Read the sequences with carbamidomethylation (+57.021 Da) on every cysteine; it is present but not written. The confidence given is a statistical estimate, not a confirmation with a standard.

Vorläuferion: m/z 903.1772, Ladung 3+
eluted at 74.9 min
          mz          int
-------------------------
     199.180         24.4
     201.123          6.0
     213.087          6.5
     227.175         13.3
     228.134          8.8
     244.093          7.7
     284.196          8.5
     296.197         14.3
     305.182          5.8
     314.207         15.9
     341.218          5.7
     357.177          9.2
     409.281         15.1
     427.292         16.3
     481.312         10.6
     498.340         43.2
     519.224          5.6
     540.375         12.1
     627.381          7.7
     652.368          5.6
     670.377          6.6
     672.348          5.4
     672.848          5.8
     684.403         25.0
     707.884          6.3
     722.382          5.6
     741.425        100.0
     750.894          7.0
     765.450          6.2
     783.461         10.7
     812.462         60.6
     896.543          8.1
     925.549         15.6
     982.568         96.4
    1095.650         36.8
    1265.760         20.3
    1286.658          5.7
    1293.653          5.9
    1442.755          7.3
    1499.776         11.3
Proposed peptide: LISLINEIQDM(ox)GVGIIGLAGGEPLLR [high, 99%]
PTMs: oxidation on M11
Precursor error: +4.0 ppm
Backbone bonds with an ion: 17 of 25
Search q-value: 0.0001
Protein match: Radical SAM domain protein (Cthe_3076, A3DJZ3)
Location: 138-163
Protein's organism: Acetivibrio thermocellus
Observed mass: 2706.510 Da
Matched peaks:
* 741.425 = y7
* 982.568 = y10
* 812.462 = y8
* 498.340 = y4
* 1095.650 = y11
* 684.403 = y6
* 199.180 = a2
* 1265.760 = y13
* 427.292 = b4
* 314.207 = b3
* 925.549 = y9
* 409.281 = b4-18
* 296.197 = b3-18
* 227.175 = b2
* 540.375 = b5
* 1499.776 = b14
* 783.461 = b7
* 481.312 = y4-17
* 357.177 = internal INE
* 228.134 = internal IN
* 284.196 = internal GII
* 896.543 = b8
* 627.381 = y5
* 244.093 = internal NE
* 1442.755 = b13
* 765.450 = b7-18
* 201.123 = internal IS
* 341.218 = internal LIN
* 1286.658 = b11

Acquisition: enzyme=trypsin. Setup: Q Exactive, HCD.